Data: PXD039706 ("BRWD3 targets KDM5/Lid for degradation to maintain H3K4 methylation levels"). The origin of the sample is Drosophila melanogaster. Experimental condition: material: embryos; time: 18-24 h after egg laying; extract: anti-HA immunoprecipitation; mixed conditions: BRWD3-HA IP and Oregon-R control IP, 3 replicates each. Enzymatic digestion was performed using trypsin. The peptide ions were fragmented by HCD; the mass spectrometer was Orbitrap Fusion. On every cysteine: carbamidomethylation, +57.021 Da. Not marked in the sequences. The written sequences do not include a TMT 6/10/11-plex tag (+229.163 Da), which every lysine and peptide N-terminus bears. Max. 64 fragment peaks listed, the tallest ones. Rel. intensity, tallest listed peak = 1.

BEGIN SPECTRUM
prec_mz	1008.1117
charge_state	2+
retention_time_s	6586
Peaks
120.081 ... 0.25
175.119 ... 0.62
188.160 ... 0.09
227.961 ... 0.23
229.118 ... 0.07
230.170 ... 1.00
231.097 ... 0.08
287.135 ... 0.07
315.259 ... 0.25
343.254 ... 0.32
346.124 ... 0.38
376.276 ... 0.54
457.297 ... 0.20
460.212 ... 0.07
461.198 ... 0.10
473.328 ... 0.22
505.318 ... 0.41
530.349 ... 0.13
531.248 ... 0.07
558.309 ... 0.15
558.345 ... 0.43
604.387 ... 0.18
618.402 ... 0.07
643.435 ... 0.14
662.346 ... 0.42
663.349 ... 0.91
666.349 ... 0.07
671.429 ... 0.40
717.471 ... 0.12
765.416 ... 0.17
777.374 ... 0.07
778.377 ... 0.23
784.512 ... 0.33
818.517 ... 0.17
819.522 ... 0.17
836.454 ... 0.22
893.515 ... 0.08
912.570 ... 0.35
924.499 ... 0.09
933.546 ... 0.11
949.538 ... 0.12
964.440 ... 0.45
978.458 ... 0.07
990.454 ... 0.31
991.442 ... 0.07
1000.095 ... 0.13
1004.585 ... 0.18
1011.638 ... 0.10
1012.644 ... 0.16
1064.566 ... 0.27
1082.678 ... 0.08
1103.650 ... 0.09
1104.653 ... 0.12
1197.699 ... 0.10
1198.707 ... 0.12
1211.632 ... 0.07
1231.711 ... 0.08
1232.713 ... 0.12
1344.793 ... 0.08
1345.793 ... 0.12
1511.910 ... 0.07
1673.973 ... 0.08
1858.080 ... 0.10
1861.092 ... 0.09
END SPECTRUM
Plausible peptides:
1. INTLLQVADTLVEK | high, 99%
Chemical formula: C85[13C]8H161N19[15N]2O27; Bond coverage: 13 of 13; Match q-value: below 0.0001; Measured neutral mass: 2014.209 Da; Residues the ladder does not order: none
Marked peaks: y1 at 376.276, y2 at 505.318, y3 at 604.387, y4 at 717.471, y5 at 818.517, y6 at 933.546, y7 at 1004.585, y8 at 1103.650, y9 at 1231.711, y10 at 1344.793, b1 at 343.254, b2 at 457.297, b3 at 558.345, b4 at 671.429, b5 at 784.512, b6 at 912.570, b7 at 1011.638, b8 at 1082.678, b9 at 1197.699, a1 at 315.259, a3 at 530.349, a4 at 643.435, intact tag at 230.170, y5 13C at 819.522, y8 13C at 1104.653, b9 13C at 1198.707, y9 13C at 1232.713, y10 13C at 1345.793